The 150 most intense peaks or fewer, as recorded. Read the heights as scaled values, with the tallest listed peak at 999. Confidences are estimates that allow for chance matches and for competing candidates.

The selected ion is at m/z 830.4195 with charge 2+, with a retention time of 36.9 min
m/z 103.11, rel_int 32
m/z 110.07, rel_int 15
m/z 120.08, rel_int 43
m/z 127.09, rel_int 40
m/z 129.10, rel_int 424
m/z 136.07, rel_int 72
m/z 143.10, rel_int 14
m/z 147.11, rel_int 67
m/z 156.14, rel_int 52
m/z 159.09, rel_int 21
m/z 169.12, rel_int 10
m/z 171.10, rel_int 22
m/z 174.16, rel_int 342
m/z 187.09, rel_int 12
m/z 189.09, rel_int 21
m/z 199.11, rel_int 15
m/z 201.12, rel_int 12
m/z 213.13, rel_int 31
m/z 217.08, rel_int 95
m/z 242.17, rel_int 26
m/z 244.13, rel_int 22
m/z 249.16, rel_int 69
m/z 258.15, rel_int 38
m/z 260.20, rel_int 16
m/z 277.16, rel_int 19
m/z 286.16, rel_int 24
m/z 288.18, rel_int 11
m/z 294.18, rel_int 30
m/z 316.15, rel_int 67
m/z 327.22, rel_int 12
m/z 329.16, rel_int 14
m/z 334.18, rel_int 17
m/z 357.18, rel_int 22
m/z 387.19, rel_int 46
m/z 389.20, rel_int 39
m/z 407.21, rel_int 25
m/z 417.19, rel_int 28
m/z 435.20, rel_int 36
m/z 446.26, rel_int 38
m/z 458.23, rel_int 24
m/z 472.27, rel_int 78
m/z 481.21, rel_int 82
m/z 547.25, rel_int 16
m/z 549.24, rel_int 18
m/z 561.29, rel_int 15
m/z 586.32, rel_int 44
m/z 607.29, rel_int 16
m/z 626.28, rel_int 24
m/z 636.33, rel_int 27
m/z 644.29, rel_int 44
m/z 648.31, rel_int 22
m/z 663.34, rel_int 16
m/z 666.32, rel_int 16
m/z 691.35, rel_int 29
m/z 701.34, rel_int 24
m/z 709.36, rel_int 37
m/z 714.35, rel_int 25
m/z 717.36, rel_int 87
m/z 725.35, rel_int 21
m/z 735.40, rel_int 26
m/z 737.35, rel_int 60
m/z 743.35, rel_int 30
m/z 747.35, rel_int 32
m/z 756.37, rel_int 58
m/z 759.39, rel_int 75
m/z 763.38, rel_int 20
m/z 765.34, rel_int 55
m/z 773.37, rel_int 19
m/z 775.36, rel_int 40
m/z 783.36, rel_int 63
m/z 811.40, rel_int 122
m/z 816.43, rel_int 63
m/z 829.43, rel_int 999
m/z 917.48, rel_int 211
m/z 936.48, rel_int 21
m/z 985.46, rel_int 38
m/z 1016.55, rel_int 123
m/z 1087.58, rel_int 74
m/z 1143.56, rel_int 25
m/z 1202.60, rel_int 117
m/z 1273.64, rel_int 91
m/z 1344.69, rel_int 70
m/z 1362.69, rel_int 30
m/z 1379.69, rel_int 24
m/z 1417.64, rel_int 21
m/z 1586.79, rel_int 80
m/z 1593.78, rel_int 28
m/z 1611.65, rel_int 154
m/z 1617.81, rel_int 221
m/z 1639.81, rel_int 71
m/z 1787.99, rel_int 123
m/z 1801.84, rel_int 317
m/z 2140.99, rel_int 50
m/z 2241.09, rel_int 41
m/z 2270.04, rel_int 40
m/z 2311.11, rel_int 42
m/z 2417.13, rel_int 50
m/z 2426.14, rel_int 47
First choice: SEVAADAVTVMNPDLK 99%
Formula: C70H118N18O26S
Monoisotopic mass: 1658.8185 Da
Precursor mass error: +3.6 ppm
Explained intensity: 29%
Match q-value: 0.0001
Measured neutral mass: 1658.824 Da
Order taken from the database: S1-E2, P13-D14
Labelled peaks: y1 = 147.11; y2 = 260.20; y4 = 472.27; y5 = 586.32; y6 = 717.36; y7 = 816.43; y8 = 917.48; y9 = 1016.55; y10 = 1087.58; y11 = 1202.60; y12 = 1273.64; y13 = 1344.69; b2 = 217.08; b3 = 316.15; b4 = 387.19; b5 = 458.23; b7 = 644.29; b8 = 743.35; y1-18 = 129.10; b7-18 = 626.28; b8-18 = 725.35; a2 = 189.09; internal VAAD = 357.18

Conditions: The protease here was trypsin.